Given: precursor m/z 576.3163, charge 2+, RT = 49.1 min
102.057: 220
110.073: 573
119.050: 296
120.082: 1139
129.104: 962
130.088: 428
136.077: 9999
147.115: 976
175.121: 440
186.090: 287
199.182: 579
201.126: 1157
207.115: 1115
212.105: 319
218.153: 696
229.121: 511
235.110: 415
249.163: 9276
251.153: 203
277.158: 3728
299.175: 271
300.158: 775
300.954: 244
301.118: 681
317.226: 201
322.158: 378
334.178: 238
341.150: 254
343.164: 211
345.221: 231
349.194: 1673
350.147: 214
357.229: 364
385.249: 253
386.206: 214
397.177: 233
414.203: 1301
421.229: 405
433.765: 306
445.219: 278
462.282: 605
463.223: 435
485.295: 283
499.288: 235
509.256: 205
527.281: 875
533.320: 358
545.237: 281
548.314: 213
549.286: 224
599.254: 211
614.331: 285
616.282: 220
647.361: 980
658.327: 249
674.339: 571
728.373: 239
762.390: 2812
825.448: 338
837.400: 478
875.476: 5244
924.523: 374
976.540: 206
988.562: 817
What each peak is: y1 +K (147.115), y2 +A (218.153), y3 +M (349.194), y4 +I (462.282), y5 +A (533.320), y6 +N (647.361), y7 +D (762.390), y8 +I (875.476), y9 +L (988.562), b2 +YL (277.158), y1-H2O (129.104), y1-NH3 (130.088), y2-NH3 (201.126), a2 (249.163), NA internal (186.090), ID internal (229.121), NAI internal (299.175), DNA internal (301.118), IDN internal (343.164), IDNA internal (414.203), Y immonium (136.077)
Likeliest peptide: YLIDNAIMAK, very high
PTMs: none
Error: +10.8 ppm
Share of listed intensity explained: 73%
Bonds covered: 9 of 9
From protein: Toxin-antitoxin system HicB family antitoxin (KIJ07_06445, A0ABS7V3T5)
Residues: 86-95
Taxon: Leuconostoc gelidum
Observed mass: 1150.618 Da

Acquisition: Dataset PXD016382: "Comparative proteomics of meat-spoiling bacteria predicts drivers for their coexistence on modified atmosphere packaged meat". Sample details: material: bacterial cells; medium: meat simulation medium; time: exponential growth phase. Enzymatic digestion was performed using trypsin. Mass spectrometer Q Exactive HF-X, fragmentation HCD.